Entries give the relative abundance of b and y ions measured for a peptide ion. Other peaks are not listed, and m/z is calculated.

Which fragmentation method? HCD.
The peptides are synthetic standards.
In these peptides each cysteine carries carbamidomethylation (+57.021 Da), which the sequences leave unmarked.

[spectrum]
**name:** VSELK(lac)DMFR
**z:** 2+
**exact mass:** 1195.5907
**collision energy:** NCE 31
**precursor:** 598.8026
m/z;Abundance [%];Ion
175.119;88;y1
187.108;100;b2
316.150;47;b3
322.187;25;y2
429.234;12;b4
453.228;48;y3
568.255;53;y4
629.350;7;b5
744.377;6;b6
768.371;60;y5
881.455;13;y6
1010.498;6;y7
1097.530;12;y8

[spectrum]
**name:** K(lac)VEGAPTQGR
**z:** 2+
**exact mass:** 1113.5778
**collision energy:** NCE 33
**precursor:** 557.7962
m/z;Abundance [%];Ion
175.119;11;y1
232.140;3;y2
300.192;16;b2
429.234;9;b3
557.293;16;b5
558.299;45;y5
629.337;7;y6
686.358;43;y7
815.401;100;y8
914.469;22;y9

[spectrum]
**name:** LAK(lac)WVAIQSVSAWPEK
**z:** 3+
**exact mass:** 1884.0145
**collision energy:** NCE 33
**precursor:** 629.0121
m/z;Abundance [%];Ion
147.113;21;y1
185.128;15;b2
187.108;11;y3 2+
276.155;8;y2
373.208;100;y3
385.245;28;b3
559.287;15;y4
571.324;10;b4
628.356;39;b11 2+
630.325;7;y5
670.392;27;b5
717.357;51;y6
741.429;65;b6
816.425;16;y7
854.513;14;b7
903.457;42;y8
1031.516;16;y9

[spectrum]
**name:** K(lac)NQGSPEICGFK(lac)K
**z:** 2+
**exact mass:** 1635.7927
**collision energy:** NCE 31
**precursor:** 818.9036
m/z;Abundance [%];Ion
147.113;30;y1
315.166;100;b2
347.229;25;y2
443.225;29;b3
494.297;7;y3
500.246;8;b4
551.319;17;y4
587.278;16;b5
645.793;1;b11 2+
661.824;1;y11 2+
718.846;1;y12 2+
745.851;1;b12 2+
813.374;3;b7
926.458;2;b8
1137.561;1;y9
1143.510;2;b10
1194.582;33;y10

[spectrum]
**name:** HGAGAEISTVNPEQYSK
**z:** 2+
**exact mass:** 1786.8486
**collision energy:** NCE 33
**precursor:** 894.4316
m/z;Abundance [%];Ion
147.113;38;y1
195.088;89;b2
234.145;47;y2
266.125;31;b3
323.146;15;b4
394.183;32;b5
397.208;56;y3
523.226;62;b6
525.267;29;y4
533.264;5;y9 2+
632.302;7;b13 2+
636.310;53;b7
654.309;5;y5
723.342;16;b8
733.362;5;y13 2+
751.362;100;y6
824.390;16;b9
865.405;44;y7
923.458;40;b10
964.473;11;y8
1037.501;95;b11
1065.521;11;y9
1152.553;38;y10
1263.596;27;b13
1265.637;25;y11
1391.655;17;b14
1394.680;12;y12
1465.717;4;y13
1522.738;18;y14
1554.718;4;b15
1593.776;13;y15
1650.797;17;y16

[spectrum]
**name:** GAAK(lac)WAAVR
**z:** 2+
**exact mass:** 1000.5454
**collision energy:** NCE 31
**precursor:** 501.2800
m/z;Abundance [%];Ion
129.066;22;b2
175.119;71;y1
200.103;11;b3
274.187;5;y2
345.224;30;y3
400.219;18;b4
401.732;12;y6 2+
416.262;51;y4
437.251;4;y7 2+
586.298;3;b5
602.341;100;y5
657.336;2;b6
728.373;1;b7
802.457;19;y6
827.441;3;b8
873.494;17;y7

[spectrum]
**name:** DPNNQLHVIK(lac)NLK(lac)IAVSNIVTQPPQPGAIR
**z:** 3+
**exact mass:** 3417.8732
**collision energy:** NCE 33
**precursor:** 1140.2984
m/z;Abundance [%];Ion
175.119;7;y1
418.243;8;y8 2+
513.314;22;y5
616.325;3;b10 2+
673.347;6;b11 2+
729.889;6;b12 2+
738.426;7;y7
819.374;3;b7
829.947;17;b13 2+
835.478;100;y8
886.489;4;b14 2+
918.443;5;b8
922.007;5;b15 2+
963.537;8;y9
1031.527;9;b9
1064.585;28;y10
1128.621;3;b19 2+
1163.653;28;y11
1231.643;6;b10
1276.737;4;y12
1345.686;4;b11
1390.780;5;y13
1458.770;11;b12
1477.812;12;y14
1576.881;5;y15
1647.918;4;y16
1658.886;6;b13
1771.970;4;b14
1843.007;3;b15

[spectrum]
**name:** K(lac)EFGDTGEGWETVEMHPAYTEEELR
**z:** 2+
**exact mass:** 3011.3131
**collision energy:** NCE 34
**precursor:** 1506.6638
m/z;Abundance [%];Ion
175.119;20;y1
288.203;18;y2
330.166;20;b2
1107.532;100;y9
1409.586;17;b12
1504.674;27;y12

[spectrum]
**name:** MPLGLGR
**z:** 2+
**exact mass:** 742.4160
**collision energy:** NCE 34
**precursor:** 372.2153
m/z;Abundance [%];Ion
175.119;100;y1
229.101;36;b2
232.140;2;y2
342.185;10;b3
345.224;14;y3
402.246;2;y4
515.330;2;y5